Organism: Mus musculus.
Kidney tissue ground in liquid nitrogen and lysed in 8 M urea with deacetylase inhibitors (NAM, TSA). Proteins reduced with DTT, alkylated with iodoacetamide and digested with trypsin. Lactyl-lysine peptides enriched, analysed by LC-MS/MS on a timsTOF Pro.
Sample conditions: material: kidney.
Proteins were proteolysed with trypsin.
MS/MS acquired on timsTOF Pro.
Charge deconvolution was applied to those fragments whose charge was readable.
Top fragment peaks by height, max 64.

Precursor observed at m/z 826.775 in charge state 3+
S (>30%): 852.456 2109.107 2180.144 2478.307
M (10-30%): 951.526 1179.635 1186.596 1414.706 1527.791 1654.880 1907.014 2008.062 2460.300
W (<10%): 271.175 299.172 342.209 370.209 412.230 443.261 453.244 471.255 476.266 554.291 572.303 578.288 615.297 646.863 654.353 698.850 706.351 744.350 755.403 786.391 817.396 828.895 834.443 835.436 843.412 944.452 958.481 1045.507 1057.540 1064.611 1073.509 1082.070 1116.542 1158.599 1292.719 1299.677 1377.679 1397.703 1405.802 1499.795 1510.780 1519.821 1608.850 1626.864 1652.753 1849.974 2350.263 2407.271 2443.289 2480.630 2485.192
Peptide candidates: no reliable match
Neutral mass: 2477.303 Da